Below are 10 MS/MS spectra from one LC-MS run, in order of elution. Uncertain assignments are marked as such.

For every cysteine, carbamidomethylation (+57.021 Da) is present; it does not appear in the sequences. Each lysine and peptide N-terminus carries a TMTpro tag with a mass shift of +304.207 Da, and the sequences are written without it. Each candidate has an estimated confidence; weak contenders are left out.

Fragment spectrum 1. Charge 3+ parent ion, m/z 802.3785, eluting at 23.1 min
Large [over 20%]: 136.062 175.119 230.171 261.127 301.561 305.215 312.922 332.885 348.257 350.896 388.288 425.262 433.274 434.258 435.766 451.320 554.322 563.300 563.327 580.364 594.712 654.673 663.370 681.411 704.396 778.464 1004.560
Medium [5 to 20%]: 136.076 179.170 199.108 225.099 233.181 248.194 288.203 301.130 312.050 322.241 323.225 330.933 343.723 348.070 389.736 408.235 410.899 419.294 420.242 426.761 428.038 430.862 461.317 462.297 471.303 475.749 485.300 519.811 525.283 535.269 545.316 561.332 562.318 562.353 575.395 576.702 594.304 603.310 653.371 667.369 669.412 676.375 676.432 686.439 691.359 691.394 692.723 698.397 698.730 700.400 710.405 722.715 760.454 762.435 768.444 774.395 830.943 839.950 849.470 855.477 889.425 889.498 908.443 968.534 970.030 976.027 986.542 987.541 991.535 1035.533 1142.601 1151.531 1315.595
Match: RRS[Phospho]PS[Phospho]VSS[Phospho]PEPTEK (50%); RRS[Phospho]PSVS[Phospho]S[Phospho]PEPTEK (35%); RRS[Phospho]PS[Phospho]VS[Phospho]SPEPTEK (5%)
Localization is not certain.
Organism: Mus musculus
Assigned peaks, assuming the first:
305.215  cleaved tag
343.723  b3-98^2
389.736  y4^2
451.320  y1
461.317  b1
475.749  b5-98^2
525.283  b6-98^2
562.353  y2-18
580.364  y2
681.411  y3
686.439  b3-98
760.454  y4-18
778.464  y4
889.498  y5-18
986.542  y6-18
987.541  y6-17
1004.560  y6

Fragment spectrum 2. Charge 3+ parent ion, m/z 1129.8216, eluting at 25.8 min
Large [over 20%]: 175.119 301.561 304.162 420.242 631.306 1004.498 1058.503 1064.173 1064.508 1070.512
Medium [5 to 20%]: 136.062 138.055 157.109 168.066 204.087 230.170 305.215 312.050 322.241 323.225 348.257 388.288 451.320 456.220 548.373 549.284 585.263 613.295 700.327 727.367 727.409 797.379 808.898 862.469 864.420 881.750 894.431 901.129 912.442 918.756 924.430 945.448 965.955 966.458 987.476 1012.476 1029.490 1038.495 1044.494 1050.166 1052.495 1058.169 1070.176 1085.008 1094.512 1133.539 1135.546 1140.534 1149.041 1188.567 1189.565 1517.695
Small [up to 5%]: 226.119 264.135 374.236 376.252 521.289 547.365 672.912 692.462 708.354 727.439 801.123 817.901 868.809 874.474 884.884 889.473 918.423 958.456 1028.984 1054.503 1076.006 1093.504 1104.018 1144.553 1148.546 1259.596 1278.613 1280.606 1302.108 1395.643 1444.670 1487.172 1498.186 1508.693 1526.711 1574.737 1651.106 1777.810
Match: DEPSRDEPSQEAERAPS[Phospho]QPPS[Phospho]PTEER selected as M+2 (90%); DEPSRDEPS[Phospho]QEAERAPSQPPS[Phospho]PTEER selected as M+2 (5%)
Localization is not certain.
Bond coverage: 10 of 25
Organism: Mus musculus
Order taken from the database: P3-R5, P8-E11, A12-R14, A15-S21, P22-E24
Assigned peaks, assuming the first:
157.109  y1-18
175.119  y1
304.162  y2
305.215  cleaved tag
420.242  b1
456.220  internal PSRD
521.289  a2
549.284  b2
585.263  internal PSRDE
613.295  y5-18
631.306  y5
700.327  y6-98
797.379  y7-98
889.473  b5
894.431  y8-98
965.955  b14^2
966.458  b14^2+i
987.476  b6-17
1004.498  b6
1133.539  b7
1148.546  b18-98^2
1149.041  b18-98^2+i
1574.737  b11

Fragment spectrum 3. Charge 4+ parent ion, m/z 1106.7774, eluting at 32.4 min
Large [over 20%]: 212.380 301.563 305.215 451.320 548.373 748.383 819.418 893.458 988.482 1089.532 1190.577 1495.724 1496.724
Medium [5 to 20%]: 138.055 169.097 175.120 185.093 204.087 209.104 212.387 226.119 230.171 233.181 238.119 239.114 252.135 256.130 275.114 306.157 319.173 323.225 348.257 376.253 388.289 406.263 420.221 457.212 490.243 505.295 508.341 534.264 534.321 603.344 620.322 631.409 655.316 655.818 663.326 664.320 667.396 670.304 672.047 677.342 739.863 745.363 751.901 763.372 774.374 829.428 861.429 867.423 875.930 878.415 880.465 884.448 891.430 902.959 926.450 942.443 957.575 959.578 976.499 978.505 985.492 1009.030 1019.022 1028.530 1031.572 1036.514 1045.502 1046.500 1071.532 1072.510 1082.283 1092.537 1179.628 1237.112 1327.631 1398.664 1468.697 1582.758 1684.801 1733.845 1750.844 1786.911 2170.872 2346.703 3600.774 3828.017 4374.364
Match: TQS[Phospho]EESRPQSLQQPATSTTETPASPAHTTPQTQNTSGR selected as M+2 (95%)
Bond coverage: 19 of 37
Organism: Mus musculus
Order taken from the database: S3-Q12, P14-E20, P22-A23, T32-Q33, S36-G37
Assigned peaks:
175.120  y1
238.119  internal PAS-18
256.130  internal PAS
305.215  cleaved tag
306.157  internal PAH
319.173  y3
406.263  b1
420.221  y4
534.264  y5
534.321  b2
603.344  b3-98
655.316  y12-18^2
655.818  y12-18^2+i
664.320  y12^2
745.363  y7-18
763.372  y7
829.428  b12-98^2
861.429  b5-98
867.423  y17-17^2
875.930  y17^2
878.415  b12^2
891.430  y8
893.458  b13-98^2
926.450  y18^2
942.443  b13^2
988.482  y9
1071.532  y10-18
1072.510  y10-17
1089.532  y10
1190.577  y11
1237.112  b20-98^2
1327.631  y12
1398.664  y13
1495.724  y14
1496.724  y14+i
1582.758  y15
1750.844  y17

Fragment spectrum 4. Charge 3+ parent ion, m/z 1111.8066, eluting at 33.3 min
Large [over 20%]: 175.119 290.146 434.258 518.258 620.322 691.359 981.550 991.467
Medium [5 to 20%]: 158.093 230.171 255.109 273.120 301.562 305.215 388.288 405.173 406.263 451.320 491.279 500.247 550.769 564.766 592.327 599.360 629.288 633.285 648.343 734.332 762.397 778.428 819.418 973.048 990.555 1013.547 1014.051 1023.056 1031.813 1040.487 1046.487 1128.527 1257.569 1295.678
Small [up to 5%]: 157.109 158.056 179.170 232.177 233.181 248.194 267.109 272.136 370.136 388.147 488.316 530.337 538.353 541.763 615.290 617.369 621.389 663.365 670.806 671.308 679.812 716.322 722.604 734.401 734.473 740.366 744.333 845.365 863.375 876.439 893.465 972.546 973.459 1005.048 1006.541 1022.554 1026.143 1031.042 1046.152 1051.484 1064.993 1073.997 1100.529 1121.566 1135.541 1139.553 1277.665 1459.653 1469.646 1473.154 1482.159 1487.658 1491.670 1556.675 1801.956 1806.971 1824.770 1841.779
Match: EGEAAGGDHETES[Phospho]TS[Phospho]DKETDIDDR selected as M+1 (55%); EGEAAGGDHETEST[Phospho]S[Phospho]DKETDIDDR selected as M+1 (35%); EGEAAGGDHETES[Phospho]T[Phospho]SDKETDIDDR selected as M+1 (5%)
Localization is not certain.
Organism: Mus musculus
Assigned peaks, assuming the first:
157.109  y1-18
158.093  y1-17
175.119  y1
267.109  internal HE
272.136  y2-18
273.120  y2-17
290.146  y2
305.215  cleaved tag
388.147  y3-17
405.173  y3
406.263  a1
434.258  b1
491.279  b2
500.247  y4-18
518.258  y4
564.766  b9^2
592.327  a3
620.322  b3
629.288  b10^2
633.285  y5
648.343  y8^2
663.365  a4
670.806  b11-18^2
671.308  b11-18^2+i
679.812  b11^2
691.359  b4
716.322  y6-18
734.332  y6
734.401  a5
740.366  y10-98^2
744.333  b12^2
762.397  b5
778.428  internal DKET
819.418  b6
845.365  y7-18
863.375  y7
876.439  b7
973.459  b8-18
991.467  b8
1100.529  a9
1128.527  b9
1257.569  b10
1277.665  y8-18
1295.678  y8
1469.646  b12-18
1473.154  b22-98^2
1487.658  b12
1556.675  b13-98

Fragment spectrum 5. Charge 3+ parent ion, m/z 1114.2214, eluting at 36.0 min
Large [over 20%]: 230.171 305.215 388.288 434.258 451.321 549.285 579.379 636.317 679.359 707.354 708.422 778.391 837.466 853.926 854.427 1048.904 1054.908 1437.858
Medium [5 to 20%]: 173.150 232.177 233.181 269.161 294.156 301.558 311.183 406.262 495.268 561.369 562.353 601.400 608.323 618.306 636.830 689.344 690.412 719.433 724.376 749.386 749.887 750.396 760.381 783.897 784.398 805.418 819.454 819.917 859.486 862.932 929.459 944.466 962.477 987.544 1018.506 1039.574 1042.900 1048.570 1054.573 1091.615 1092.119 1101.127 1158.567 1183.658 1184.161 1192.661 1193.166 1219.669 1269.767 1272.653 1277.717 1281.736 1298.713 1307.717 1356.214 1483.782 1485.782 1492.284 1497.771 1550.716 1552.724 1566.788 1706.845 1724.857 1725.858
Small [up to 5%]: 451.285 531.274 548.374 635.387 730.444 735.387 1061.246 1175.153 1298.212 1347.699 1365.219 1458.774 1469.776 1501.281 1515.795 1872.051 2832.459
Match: EN[Deamidated]S[Phospho]AAPS[Phospho]PGRPQSASPAKEEQK selected as M+1 (90%)
Bond coverage: 8 of 21
Organism: Mus musculus
Order taken from the database: S3-S15, P16-A17
Assigned peaks:
305.215  cleaved tag
311.183  internal PGR
406.262  a1
434.258  b1
451.321  y1
531.274  b2-18
549.285  b2
561.369  y2-18
562.353  y2-17
579.379  y2
601.400  internal PAK
618.306  b3-98
635.387  y5^2
689.344  b4-98
690.412  y3-18
708.422  y3
719.433  y7^2
730.444  internal PAKE
760.381  b5-98
819.454  y4-18
837.466  y4
859.486  internal PAKEE
987.544  internal PAKEEQ
1192.661  y17-98^2
1193.166  y17-98^2+i
1269.767  y5
1437.858  y7

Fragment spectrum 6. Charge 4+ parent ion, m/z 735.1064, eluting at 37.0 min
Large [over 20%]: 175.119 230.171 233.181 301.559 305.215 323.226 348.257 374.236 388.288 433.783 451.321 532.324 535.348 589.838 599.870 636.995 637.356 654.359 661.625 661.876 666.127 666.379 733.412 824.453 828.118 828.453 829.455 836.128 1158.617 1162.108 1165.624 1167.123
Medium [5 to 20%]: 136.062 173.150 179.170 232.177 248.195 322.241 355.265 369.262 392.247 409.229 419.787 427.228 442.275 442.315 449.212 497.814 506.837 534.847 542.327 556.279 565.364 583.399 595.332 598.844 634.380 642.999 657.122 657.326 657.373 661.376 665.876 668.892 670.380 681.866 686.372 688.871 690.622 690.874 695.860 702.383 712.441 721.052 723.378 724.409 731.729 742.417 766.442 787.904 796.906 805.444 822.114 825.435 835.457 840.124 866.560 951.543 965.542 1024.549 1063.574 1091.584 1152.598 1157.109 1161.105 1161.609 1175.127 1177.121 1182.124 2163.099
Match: KEQS[Phospho]DES[Phospho]S[Phospho]EGEKK (99%)
Precursor mass error: +0.0 ppm
Bond coverage: 9 of 12
Organism: Mus musculus
Order taken from the database: D5-S8
Assigned peaks:
305.215  cleaved tag
369.262  b1^2
433.783  b2^2
442.315  y2^2
451.321  y1
497.814  b3^2
506.837  y3^2
532.324  b4-98^2
535.348  y4^2
589.838  b5-98^2
599.870  y5^2
634.380  y6-98^2
654.359  b6-98^2
866.560  b2
1161.609  b4

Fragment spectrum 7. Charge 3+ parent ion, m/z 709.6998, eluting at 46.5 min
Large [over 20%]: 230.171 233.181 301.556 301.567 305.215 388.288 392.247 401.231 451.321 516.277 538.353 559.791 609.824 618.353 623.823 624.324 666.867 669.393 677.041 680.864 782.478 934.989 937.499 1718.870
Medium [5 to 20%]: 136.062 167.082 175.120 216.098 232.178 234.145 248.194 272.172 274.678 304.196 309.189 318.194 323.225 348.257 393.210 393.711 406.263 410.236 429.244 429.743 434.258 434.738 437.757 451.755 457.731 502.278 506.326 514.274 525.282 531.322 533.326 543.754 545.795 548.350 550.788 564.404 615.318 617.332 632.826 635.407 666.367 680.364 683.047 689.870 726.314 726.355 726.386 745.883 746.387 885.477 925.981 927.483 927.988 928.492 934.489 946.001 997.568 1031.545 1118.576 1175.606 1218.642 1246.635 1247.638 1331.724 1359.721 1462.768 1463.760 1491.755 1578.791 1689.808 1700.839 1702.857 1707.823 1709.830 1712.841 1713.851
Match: SRSPS[Phospho]TESQLMSK selected as M+1 (70%); SRSPST[Phospho]ESQLMSK selected as M+1 (20%); SRS[Phospho]PSTESQLMSK selected as M+1 (5%)
Localization is not certain.
Organism: Mus musculus
Assigned peaks, assuming the first:
274.678  b2^2
305.215  cleaved tag
309.189  b3-18^2
318.194  b3^2
392.247  b1
401.231  b5-98^2
451.321  y1
451.755  b6-98^2
516.277  b7-98^2
531.322  b2-17
538.353  y2
548.350  b2
559.791  b8-98^2
618.353  b3-17
623.823  b9-98^2
624.324  b9-98^2+i
669.393  y3
680.364  b10-98^2
680.864  b10-98^2+i
745.883  b11-98^2
746.387  b11-98^2+i
782.478  y4
997.568  y6
1031.545  b7-98
1118.576  b8-98
1246.635  b9-98
1247.638  b9-98+i
1359.721  b10-98

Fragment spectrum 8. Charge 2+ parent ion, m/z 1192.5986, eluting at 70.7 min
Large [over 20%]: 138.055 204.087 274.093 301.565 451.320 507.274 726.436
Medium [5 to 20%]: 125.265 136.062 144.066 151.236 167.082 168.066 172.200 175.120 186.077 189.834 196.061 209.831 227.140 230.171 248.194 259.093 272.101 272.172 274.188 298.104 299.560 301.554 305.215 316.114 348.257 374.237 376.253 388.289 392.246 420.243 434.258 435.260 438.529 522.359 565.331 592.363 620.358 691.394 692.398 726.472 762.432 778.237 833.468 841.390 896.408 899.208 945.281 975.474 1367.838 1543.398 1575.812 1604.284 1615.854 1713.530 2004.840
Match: SDIAAAQQSGMSLSNS[Phospho]K selected as M+1 (30%); SDIAAAQQS[Phospho]GMSLSNSK selected as M+1 (25%); SDIAAAQQSGMSLS[Phospho]NSK selected as M+1 (20%); SDIAAAQQSGMS[Phospho]LSNSK selected as M+1 (15%)
Localization is not certain.
Organism: Mus musculus
Assigned peaks, assuming the first:
305.215  cleaved tag
392.246  b1
451.320  y1
507.274  b2
592.363  a3
620.358  b3
691.394  b4
692.398  b4+i
762.432  b5
833.468  b6

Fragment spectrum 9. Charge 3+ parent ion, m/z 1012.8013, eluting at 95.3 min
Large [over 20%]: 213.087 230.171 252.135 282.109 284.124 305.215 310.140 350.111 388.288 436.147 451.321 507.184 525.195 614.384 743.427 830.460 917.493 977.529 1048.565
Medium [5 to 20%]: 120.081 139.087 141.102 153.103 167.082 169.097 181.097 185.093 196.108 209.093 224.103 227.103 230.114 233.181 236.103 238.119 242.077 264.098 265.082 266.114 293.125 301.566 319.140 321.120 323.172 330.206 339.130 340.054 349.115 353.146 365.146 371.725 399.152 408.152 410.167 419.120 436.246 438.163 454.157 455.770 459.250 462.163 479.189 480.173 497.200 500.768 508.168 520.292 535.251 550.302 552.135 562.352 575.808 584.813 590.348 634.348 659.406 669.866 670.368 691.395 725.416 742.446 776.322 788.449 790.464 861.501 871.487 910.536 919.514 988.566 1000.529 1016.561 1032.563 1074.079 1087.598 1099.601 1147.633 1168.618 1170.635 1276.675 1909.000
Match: M[Oxidation]GCS[Phospho]LCS[Phospho]AQKQEEQYK selected as M+1 (45%)
Assigned peaks:
305.215  cleaved tag
371.725  y3^2
436.246  y4^2
451.321  y1
500.768  y5^2
614.384  y2
725.416  y3-17
742.446  y3
871.487  y4
1000.529  y5

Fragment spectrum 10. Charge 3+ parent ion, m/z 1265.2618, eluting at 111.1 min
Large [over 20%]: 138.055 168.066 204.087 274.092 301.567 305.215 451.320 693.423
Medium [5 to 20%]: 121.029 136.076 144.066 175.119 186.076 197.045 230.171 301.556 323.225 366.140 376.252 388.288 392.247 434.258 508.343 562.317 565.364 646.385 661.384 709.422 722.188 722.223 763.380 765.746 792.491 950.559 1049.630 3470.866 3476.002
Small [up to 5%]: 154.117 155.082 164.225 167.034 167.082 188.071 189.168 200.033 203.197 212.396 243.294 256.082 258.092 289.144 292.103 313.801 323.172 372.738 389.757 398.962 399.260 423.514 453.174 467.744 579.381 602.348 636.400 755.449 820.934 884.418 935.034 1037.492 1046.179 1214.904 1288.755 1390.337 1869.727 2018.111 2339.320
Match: STS[Phospho]VSGEIYTLEHNDGSQS[Phospho]DTAVGTVGAGGK selected as M+1 (10%); STS[Phospho]VSGEIYTLEHNDGS[Phospho]QSDTAVGTVGAGGK selected as M+1 (10%); STS[Phospho]VSGEIYTLEHNDGSQSDT[Phospho]AVGTVGAGGK selected as M+1 (10%); ST[Phospho]SVSGEIYTLEHNDGSQS[Phospho]DTAVGTVGAGGK selected as M+1 (5%)
Localization is not certain.
Assigned peaks, assuming the first:
136.076  Imm-Y
305.215  cleaved tag
392.247  b1
451.320  y1
508.343  y2
562.317  b3-98
565.364  y3
636.400  y4
661.384  b4-98
693.423  y5
792.491  y6
950.559  y8
1049.630  y9

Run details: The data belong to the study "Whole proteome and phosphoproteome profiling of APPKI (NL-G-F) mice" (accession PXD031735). The analysed material came from Mus musculus. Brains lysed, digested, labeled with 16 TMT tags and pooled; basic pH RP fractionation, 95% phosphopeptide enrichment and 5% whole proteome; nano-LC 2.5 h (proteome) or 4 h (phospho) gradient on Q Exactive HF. Sample details: material: brain. Cleaved with trypsin. Instrument and fragmentation method: Q Exactive HF, HCD.